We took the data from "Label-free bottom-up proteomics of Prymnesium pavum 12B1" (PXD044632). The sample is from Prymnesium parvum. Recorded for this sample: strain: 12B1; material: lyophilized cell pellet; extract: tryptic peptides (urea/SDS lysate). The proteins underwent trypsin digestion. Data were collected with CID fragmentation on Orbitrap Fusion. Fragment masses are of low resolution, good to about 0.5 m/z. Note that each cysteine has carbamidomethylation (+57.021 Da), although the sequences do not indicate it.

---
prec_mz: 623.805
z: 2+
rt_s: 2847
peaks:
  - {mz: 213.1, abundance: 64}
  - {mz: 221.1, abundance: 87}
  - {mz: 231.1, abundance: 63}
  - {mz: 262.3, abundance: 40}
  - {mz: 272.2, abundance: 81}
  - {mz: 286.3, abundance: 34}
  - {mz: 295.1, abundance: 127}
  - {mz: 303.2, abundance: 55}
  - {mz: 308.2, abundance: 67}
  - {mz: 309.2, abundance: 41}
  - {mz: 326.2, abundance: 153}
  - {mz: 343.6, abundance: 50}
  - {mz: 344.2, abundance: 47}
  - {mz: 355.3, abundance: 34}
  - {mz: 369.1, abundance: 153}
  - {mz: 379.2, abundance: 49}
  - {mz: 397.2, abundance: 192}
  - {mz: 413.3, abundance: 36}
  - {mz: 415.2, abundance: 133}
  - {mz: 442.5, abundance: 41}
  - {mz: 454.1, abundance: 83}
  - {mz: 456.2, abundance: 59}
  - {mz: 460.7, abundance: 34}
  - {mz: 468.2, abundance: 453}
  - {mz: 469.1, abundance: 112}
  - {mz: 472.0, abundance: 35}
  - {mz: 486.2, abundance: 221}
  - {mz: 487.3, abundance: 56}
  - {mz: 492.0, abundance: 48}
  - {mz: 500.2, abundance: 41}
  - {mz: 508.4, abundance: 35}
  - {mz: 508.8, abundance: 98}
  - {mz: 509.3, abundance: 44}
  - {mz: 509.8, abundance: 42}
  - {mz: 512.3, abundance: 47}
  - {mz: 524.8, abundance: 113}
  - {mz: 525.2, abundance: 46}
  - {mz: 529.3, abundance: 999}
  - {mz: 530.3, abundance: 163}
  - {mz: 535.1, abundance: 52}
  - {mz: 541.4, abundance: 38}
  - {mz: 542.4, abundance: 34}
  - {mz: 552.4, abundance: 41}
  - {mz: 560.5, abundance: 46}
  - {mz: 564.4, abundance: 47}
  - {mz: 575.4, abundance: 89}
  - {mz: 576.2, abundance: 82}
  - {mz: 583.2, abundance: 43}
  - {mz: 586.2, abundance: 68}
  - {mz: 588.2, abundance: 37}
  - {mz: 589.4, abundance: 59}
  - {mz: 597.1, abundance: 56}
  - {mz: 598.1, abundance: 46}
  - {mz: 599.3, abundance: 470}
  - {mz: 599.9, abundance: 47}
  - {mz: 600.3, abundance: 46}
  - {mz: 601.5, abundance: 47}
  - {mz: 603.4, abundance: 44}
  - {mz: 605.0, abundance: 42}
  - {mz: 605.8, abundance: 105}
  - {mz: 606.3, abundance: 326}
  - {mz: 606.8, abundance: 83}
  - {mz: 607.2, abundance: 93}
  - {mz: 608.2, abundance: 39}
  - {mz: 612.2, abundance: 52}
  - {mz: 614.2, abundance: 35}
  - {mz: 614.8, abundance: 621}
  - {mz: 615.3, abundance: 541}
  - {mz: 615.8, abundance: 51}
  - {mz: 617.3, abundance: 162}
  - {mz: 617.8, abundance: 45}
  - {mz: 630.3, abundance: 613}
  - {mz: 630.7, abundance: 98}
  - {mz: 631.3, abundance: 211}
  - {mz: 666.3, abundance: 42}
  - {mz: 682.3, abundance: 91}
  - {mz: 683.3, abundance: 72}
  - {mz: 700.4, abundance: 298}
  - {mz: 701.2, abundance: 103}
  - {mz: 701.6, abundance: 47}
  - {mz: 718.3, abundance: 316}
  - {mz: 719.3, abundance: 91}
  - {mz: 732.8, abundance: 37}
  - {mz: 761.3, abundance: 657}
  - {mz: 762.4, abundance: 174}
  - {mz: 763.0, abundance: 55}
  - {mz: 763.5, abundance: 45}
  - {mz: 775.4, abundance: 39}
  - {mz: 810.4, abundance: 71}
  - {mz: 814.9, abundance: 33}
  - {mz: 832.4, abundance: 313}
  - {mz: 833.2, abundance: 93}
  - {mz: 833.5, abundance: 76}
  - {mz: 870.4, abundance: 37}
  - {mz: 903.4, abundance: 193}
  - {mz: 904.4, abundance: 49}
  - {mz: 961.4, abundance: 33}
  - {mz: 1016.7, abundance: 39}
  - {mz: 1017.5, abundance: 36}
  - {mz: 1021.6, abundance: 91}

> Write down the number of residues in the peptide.
Peptide length = 11 residues.

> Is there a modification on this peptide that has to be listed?
Modifications to report: none.

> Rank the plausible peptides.
1) ETIAAMTPEQR | confident, 99%

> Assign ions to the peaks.
213.1,b2-H2O
231.1,b2
303.2,y2
326.2,b3-H2O
344.2,b3
397.2,b4-H2O
415.2,b4
468.2,b5-H2O
469.1,b5-H2O isotope
486.2,b5
487.3,b5 isotope
508.8,y9 2+
512.3,y4-NH3
529.3,y4
530.3,y4 isotope
599.3,b6-H2O
614.8,parent-H2O 2+
617.3,b6
630.3,y5
700.4,b7-H2O
701.2,b7-H2O isotope
718.3,b7
719.3,b7 isotope
761.3,y6
762.4,y6 isotope
832.4,y7
903.4,y8
904.4,y8 isotope

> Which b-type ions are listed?
b2, b3, b4, b5, b6 and b7.